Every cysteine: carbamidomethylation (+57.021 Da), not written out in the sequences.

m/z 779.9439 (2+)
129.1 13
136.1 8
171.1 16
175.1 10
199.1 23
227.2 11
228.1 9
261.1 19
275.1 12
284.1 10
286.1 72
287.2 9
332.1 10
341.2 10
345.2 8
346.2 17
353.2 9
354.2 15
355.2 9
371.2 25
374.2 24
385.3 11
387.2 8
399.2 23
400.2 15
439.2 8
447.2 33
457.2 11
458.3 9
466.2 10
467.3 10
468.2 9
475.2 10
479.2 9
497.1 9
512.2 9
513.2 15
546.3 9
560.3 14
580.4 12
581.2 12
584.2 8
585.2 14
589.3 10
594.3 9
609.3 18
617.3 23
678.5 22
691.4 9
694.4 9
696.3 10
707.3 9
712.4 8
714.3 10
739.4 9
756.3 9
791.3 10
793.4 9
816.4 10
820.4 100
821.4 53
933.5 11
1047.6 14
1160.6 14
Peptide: IGDLLNIPYITAAGK, 0.99
Modifications: none
Error: -2.2 ppm
Share of listed intensity explained: 47%
Backbone bonds with an ion: 10 of 14
Organism: Trichodesmium erythraeum
Measured neutral mass: 1557.873 Da
Fragment annotation:
129.1 13 y1-H2O+
136.1 8 imm. Y
171.1 16 b2+
175.1 10 unknown
199.1 23 unknown
227.2 11 unknown
228.1 9 unknown
261.1 19 unknown
275.1 12 y3+
284.1 10 unknown
286.1 72 b3+
287.2 9 unknown
332.1 10 unknown
341.2 10 unknown
345.2 8 unknown
346.2 17 y4+
353.2 9 unknown
354.2 15 unknown
355.2 9 unknown
371.2 25 a4+
374.2 24 unknown
385.3 11 unknown
387.2 8 unknown
399.2 23 b4+
400.2 15 unknown
439.2 8 unknown
447.2 33 y5+
457.2 11 unknown
458.3 9 unknown
466.2 10 unknown
467.3 10 unknown
468.2 9 unknown
475.2 10 unknown
479.2 9 unknown
497.1 9 unknown
512.2 9 b5+
513.2 15 unknown
546.3 9 unknown
560.3 14 y6+
580.4 12 unknown
581.2 12 unknown
584.2 8 unknown
585.2 14 unknown
589.3 10 unknown
594.3 9 unknown
609.3 18 b6-NH3+
617.3 23 unknown
678.5 22 unknown
691.4 9 unknown
694.4 9 unknown
696.3 10 unknown
707.3 9 unknown
712.4 8 unknown
714.3 10 unknown
739.4 9 b7+
756.3 9 unknown
791.3 10 unknown
793.4 9 unknown
816.4 10 unknown
820.4 100 y8+
821.4 53 y8+ M+1
933.5 11 y9+
1047.6 14 y10+
1160.6 14 y11+

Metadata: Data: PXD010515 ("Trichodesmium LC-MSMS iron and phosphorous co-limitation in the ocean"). The sample was sourced from Trichodesmium erythraeum IMS101. Sample details: strain: IMS101. The digestion used trypsin. The peptides were measured on Orbitrap Fusion. Fragment tolerance: 0.5 m/z.